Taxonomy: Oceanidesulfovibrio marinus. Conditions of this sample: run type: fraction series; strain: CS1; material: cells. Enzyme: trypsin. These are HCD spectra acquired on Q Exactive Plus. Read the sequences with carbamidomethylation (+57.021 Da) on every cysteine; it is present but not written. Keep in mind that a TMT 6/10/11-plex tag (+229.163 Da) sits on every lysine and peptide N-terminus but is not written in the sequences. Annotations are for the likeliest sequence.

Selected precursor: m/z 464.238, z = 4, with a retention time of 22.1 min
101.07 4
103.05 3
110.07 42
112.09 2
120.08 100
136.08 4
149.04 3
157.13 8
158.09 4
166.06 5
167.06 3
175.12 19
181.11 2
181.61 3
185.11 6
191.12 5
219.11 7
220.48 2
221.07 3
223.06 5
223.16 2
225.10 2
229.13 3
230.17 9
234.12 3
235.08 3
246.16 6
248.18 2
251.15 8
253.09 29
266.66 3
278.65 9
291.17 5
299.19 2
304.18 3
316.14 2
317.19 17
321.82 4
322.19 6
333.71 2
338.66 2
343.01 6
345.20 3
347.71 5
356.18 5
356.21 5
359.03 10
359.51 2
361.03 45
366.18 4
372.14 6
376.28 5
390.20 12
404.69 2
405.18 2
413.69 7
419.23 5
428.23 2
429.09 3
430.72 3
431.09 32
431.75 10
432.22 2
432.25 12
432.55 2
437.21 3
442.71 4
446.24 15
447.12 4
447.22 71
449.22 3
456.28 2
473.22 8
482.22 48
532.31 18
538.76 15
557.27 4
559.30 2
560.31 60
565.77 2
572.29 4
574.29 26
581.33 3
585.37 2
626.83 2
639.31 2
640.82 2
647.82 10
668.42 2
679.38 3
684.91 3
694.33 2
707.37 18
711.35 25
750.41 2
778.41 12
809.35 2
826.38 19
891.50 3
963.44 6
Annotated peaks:
m/z 175.12: y1 +R
m/z 246.16: y2 +A
m/z 317.19: y3 +A
m/z 446.24: y4 +E
m/z 711.35: y6 +HQ
m/z 356.18: y6++
m/z 826.38: y7 +D
m/z 413.69: y7++
m/z 963.44: y8 +H
m/z 482.22: y8++
m/z 321.82: y8+++
m/z 538.76: y9++ +I
m/z 359.51: y9+++
m/z 647.82: y11++ +FA
m/z 432.22: y11+++
m/z 390.20: b1 +C
m/z 447.22: b2 +G
m/z 560.31: b3 +L
m/z 707.37: b4 +F
m/z 778.41: b5 +A
m/z 891.50: b6 +I
m/z 572.29: b8++ +HD
m/z 640.82: b9++ +H
m/z 158.09: y1-NH3
m/z 229.13: y2-NH3
m/z 428.23: y4-H2O
m/z 557.27: y5-NH3
m/z 278.65: y5-H2O++
m/z 694.33: y6-NH3
m/z 809.35: y7-NH3
m/z 404.69: y7-H2O++
m/z 405.18: y7-NH3++
m/z 473.22: y8-H2O++
m/z 565.77: y10-NH3++
m/z 639.31: y11-NH3++
m/z 419.23: a2
m/z 532.31: a3
m/z 679.38: a4
m/z 750.41: a5
m/z 191.12: int FA-CO
m/z 219.11: int FA
m/z 223.16: int IH-CO
m/z 225.10: int HD-CO
m/z 251.15: int IH
m/z 253.09: int HD
m/z 322.19: int AIH
m/z 366.18: int IHD
m/z 437.21: int AIHD
m/z 101.07: immonium Q
m/z 110.07: immonium H
m/z 112.09: immonium R-NH3
m/z 120.08: immonium F
m/z 230.17: whole tag
m/z 432.55: y11+++ 13C
Match: CGLFAIHDHQEAAR (near certain, 99%)
Formula: C77[13C]4H125N24[15N]O23S | Monoisotopic mass: 1852.9205 Da | Share of listed intensity explained: 72% | Bonds covered: 13 of 13 | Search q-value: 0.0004 | From protein: Amidophosphoribosyltransferase (purF, A0A6P1ZEC1) | Peptide ends: one end was not made by the enzyme | Order taken from the database: none